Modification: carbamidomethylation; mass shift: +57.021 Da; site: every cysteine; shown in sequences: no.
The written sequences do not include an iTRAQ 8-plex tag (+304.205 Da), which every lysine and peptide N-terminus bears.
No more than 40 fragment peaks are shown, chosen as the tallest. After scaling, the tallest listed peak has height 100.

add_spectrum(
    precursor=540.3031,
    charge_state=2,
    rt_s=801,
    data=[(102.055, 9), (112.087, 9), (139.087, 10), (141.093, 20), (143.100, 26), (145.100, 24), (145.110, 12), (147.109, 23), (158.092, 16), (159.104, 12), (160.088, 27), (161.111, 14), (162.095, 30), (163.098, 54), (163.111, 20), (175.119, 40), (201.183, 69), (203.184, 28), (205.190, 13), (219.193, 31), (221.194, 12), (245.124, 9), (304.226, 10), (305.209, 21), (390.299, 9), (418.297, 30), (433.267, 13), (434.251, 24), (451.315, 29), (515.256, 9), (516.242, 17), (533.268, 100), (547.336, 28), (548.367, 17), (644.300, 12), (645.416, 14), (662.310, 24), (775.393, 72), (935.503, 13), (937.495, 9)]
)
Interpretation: IEPSSSR
P(correct): 0.85
Cleavages seen: 3 of 6
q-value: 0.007
Organism: Homo sapiens
Neutral mass: 1078.592 Da
Order taken from the database: P3-S6
Fragment assignments:
- y5, 533.27
- y1, 175.12
- b1, 418.30
- b2, 547.34
- y6, 662.31
- y5-NH3, 516.24
- y1-NH3, 158.09
- y6-H2O, 644.30
- y5-H2O, 515.26
- y2-NH3, 245.12
- Imm-R-NH3, 112.09
- Imm-E, 102.06
- a1, 390.30

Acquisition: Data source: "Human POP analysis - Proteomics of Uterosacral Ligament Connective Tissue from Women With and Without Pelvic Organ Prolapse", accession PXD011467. The origin of the sample is Homo sapiens. The sample: material: uterosacral ligament connective tissue. The protease used was trypsin. Recorded on Q Exactive.